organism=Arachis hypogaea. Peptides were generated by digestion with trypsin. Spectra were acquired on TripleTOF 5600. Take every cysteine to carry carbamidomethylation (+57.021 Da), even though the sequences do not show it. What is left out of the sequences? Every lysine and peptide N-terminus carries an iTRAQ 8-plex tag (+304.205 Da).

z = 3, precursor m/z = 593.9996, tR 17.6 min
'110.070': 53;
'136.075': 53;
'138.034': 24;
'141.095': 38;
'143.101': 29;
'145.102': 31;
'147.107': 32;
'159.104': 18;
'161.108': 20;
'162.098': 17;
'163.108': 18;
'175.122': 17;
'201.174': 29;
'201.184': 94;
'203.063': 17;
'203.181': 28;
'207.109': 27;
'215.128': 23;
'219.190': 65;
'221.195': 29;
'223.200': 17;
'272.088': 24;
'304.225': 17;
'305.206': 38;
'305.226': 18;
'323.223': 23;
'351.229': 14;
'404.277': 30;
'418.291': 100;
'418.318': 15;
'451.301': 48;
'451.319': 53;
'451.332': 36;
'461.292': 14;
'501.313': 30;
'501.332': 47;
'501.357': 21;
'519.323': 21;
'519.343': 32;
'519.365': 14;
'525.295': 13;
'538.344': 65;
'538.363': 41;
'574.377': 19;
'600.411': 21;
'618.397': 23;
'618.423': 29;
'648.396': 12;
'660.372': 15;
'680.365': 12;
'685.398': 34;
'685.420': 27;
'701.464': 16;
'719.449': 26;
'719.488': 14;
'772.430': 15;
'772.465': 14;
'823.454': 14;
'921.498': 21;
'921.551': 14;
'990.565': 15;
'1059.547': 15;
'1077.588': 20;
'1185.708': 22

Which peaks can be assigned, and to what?
451.319 y1 | 538.344 y2 | 685.420 y3 | 772.465 y4 | 418.291 b1 | 519.343 b2 | 618.423 b3 | 719.449 b4 | 501.332 b2-H2O | 600.411 b3-H2O | 1077.588 b8-H2O

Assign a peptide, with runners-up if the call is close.
ITVTSDSSFSK, 0.99

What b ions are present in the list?
b1, b2, b3 and b4.

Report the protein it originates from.
Large ribosomal subunit protein eL22 (Ahy_A02g005028, A0A445E5G6), residues 67 to 77 (other genes whose proteins hold it: 1).

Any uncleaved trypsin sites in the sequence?
Missed sites: 0.